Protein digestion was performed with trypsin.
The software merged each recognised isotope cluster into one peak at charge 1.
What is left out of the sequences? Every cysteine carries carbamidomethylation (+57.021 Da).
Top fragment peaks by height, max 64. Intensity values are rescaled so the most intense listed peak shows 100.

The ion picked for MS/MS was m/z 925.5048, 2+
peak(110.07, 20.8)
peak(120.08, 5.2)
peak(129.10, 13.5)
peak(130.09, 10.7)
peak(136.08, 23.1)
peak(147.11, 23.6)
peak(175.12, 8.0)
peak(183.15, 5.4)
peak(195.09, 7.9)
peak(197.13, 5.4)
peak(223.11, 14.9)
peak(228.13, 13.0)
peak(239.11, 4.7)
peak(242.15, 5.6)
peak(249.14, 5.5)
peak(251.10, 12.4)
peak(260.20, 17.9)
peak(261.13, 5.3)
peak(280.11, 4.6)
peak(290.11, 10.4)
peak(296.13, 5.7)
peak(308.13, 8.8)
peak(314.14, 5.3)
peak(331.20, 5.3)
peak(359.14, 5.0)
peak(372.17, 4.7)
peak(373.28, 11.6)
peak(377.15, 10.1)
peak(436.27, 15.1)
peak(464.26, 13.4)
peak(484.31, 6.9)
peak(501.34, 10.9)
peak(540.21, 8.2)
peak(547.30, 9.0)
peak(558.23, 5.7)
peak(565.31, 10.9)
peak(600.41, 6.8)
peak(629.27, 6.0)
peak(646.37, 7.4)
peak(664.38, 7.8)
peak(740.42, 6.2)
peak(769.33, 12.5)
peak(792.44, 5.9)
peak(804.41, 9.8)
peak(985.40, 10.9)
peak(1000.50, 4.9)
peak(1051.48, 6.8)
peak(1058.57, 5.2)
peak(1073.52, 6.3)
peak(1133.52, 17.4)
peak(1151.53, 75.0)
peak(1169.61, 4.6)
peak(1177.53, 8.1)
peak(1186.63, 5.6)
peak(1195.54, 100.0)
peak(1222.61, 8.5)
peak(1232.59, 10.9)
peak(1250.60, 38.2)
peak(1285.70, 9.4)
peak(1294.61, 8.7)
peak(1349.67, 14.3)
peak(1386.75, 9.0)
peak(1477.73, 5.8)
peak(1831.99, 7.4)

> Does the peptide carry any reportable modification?
No, none to report.

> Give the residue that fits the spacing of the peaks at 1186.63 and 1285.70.
Difference 99.07, in line with valine (V) (residue mass 99.07).

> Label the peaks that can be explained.
| m/z | ion |
|---|---|
| 110.07 | Imm-H |
| 129.10 | a2 |
| 130.09 | y1-NH3 |
| 147.11 | y1 |
| 195.09 | int GH |
| 228.13 | int VQ |
| 239.11 | int HT |
| 242.15 | int QL |
| 260.20 | y2 |
| 373.28 | y3 |
| 436.27 | a5 |
| 464.26 | b5 |
| 484.31 | y4-NH3 |
| 501.34 | y4 |
| 547.30 | b6-H2O |
| 565.31 | b6 |
| 600.41 | y5 |
| 646.37 | b7-H2O |
| 664.38 | b7 |
| 792.44 | b8 |
| 1058.57 | y9 |
| 1133.52 | b11-H2O |
| 1151.53 | b11 |
| 1169.61 | y10-NH3 |
| 1186.63 | y10 |
| 1222.61 | a12 |
| 1232.59 | b12-H2O |
| 1250.60 | b12 |
| 1285.70 | y11 |
| 1349.67 | b13 |
| 1386.75 | y12 |
| 1477.73 | b14 |

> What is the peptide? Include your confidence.
VGLGHTVQDEDVVQLIK [99%]

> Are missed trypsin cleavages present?
No.

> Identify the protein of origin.
Developmentally-regulated GTP-binding protein 2 (LOC118264348, A0A2H1VPR7, Spodoptera frugiperda), residues 347 to 363.